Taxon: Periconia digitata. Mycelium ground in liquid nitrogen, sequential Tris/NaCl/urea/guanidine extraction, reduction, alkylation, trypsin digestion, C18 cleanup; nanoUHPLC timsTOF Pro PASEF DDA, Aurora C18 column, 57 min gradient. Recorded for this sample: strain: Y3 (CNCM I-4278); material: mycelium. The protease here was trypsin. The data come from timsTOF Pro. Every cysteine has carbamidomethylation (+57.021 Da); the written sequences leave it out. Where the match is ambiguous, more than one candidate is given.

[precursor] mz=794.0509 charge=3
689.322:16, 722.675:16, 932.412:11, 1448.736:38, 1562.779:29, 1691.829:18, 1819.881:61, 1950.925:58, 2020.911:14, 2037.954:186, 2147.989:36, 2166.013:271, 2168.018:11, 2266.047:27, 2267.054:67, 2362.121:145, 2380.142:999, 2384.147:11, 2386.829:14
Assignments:
1448.736  y13
1562.779  y14 +N
1691.829  y15 +E
1819.881  y16 +Q
1950.925  y17 +M
2037.954  y18 +S
2166.013  y19 +Q
722.675  y19+++
2267.054  y20 +T
689.322  b6
932.412  b8 +EN
2020.911  y18-NH3
2147.989  y19-H2O
2380.142  prec
Candidate peptides: {"LTQSMQENPHYFVASNISVSK": 0.90}
PTMs: none | Elemental formula: C104H162N28O34S | Theoretical neutral mass: 2379.1529 Da | Error: -9.2 ppm | Matched intensity: 90% | Cleavages seen: 8 of 20 | Source protein: Acetyltransferase component of pyruvate dehydrogenase complex (PDIGIT_LOCUS283, A0A9W4U2Q0) | Species: Periconia digitata